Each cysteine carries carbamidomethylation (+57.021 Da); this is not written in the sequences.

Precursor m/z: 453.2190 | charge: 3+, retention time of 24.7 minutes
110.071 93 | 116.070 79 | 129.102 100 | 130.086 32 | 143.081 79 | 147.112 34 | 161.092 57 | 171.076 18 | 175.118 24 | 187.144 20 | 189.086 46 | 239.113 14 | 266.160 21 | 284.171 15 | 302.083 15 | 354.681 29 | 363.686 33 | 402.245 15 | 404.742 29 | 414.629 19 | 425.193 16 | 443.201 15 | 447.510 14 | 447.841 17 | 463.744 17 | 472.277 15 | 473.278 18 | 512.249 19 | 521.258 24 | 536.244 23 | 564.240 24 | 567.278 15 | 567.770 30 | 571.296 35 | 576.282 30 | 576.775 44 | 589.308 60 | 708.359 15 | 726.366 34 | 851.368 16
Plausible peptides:
1. STQDSLHGFTHK [99%]
Modifications: none | Molecular formula: C58H88N18O20 | Theoretical neutral mass: 1356.6422 Da | Mass error: -5.2 ppm | Backbone bonds with an ion: 7 of 11 | From protein: BBSome complex member BBS1 (BBS1, Q8NFJ9) | Species: Homo sapiens | Precursor neutral mass: 1356.635 Da | Order taken from the database: S1-T2, S5-L6, G8-T10
What each peak is:
147.11: y1
284.17: y2
589.31: y5
726.37: y6
363.69: y6^2
463.74: y8^2
521.26: y9^2
189.09: b2
129.10: y1-18
130.09: y1-17
266.16: y2-18
571.30: y5-18
708.36: y6-18
354.68: y6-18^2
512.25: y9-18^2
576.28: y10-18^2
576.78: y10-17^2
171.08: b2-18
161.09: a2
239.11: int. TH
443.20: int. HGFT
110.07: imm. H

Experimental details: The sample originates from Homo sapiens. How were the ions fragmented? By HCD.